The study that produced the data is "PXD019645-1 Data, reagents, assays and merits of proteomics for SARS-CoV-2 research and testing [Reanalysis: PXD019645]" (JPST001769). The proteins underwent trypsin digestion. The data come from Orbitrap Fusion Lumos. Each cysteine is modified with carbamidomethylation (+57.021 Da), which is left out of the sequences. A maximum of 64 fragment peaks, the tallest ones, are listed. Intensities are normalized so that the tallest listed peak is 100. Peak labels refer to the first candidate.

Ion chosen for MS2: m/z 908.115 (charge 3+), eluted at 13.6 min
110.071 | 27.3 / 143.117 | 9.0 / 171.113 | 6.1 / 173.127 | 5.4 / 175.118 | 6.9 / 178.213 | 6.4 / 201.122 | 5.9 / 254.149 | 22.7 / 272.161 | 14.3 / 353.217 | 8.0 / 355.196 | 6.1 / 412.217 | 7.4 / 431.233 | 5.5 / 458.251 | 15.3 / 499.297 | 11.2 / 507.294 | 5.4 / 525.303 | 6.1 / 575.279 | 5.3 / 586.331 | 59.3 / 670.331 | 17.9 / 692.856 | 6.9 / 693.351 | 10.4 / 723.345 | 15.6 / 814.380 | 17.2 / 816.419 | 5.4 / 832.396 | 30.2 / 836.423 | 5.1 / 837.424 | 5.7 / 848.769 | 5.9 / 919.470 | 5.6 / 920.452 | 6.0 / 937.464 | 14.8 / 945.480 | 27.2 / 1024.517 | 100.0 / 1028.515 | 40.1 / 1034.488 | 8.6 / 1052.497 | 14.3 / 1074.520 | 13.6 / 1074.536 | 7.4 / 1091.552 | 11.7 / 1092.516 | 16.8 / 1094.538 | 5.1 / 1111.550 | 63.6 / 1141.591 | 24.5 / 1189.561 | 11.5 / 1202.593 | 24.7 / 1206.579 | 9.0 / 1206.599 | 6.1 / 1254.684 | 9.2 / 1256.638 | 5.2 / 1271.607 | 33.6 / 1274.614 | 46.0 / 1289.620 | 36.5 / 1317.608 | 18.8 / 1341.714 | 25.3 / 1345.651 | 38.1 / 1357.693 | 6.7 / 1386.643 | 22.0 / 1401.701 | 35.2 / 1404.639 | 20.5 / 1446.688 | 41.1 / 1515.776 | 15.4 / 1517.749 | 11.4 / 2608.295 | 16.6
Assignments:
586.331: y5
1274.614: b23 2+
1028.515: y9-CH4SO
1289.620: a12
832.396: y7
110.071: immonium H
945.480: y8
1341.714: y12-CH4SO
1386.643: b13-H2O
1404.639: b13
1317.608: b12
814.380: y7-H2O
1092.516: y9
723.345: b7
1515.776: y13-H2O
937.464: b17-NH3 2+
1052.497: b10
1074.520: y9-H2O
1189.561: b11
1517.749: b14
499.297: y4
1254.684: y11-CH4SO
1034.488: b10-H2O
412.217: internal SPLN
175.118: y1
837.424: y22 3+
Top candidate: DPGEARPDITHQSLLM(ox)LMDSPLNR 98%
Mods: oxidation on M16 | Elemental formula: C114H188N34O39S2 | Calculated monoisotopic mass: 2721.3214 Da | Explained intensity: 46% | Bonds covered: 13 of 23 | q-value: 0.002 | Observed mass: 2721.323 Da